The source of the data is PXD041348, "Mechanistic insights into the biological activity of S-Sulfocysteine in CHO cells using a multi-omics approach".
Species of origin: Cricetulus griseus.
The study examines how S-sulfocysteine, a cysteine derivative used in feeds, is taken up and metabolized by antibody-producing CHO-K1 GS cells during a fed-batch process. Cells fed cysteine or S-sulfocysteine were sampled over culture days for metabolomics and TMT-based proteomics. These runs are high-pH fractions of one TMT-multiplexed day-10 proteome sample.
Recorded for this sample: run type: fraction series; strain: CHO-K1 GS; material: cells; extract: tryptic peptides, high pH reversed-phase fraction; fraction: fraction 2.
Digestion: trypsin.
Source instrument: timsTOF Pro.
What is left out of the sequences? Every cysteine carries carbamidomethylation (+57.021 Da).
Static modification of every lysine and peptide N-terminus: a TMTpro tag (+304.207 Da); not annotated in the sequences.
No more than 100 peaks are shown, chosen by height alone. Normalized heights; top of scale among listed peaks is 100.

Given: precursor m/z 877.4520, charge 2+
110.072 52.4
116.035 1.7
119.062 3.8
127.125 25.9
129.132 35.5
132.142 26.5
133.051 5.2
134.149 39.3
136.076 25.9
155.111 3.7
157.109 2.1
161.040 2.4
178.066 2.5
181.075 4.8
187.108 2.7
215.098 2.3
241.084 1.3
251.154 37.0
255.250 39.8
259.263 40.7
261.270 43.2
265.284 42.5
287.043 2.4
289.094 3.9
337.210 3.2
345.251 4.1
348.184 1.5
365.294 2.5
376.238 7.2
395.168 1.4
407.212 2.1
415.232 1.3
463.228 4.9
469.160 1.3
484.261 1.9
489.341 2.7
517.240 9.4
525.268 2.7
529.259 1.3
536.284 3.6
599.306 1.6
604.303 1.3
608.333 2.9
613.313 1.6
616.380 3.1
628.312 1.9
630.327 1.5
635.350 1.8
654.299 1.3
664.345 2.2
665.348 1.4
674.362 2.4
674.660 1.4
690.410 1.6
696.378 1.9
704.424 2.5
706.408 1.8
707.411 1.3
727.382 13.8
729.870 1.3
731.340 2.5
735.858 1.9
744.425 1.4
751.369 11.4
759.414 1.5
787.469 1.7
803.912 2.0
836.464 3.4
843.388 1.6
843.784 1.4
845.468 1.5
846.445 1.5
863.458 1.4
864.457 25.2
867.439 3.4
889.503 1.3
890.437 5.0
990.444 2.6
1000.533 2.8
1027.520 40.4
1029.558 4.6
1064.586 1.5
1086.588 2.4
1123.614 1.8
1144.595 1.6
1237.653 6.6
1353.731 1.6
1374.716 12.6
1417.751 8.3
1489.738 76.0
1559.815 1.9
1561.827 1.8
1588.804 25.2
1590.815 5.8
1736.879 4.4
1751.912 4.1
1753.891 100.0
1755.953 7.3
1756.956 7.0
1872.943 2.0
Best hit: ACQSIYPLHDVF
Posterior probability: 0.99
Mods: only the fixed ones; Monoisotopic mass: 1752.8830 Da; Bonds covered: 10 of 11; Species: Cricetulus griseus
Ions assigned:
110.072 immonium H
127.125 reporter ion
129.132 reporter ion
132.142 reporter ion
134.149 reporter ion
136.076 immonium Y
463.228 internal PLHD
517.240 y4
536.284 b2
630.327 y5
664.345 b3
665.348 b3 iso1
727.382 y6
751.369 b4
836.464 a5
846.445 b5-H2O
864.457 b5
890.437 y7
1027.520 b6
1237.653 b8
1374.716 b9
1489.738 b10
1588.804 b11
1753.891 precursor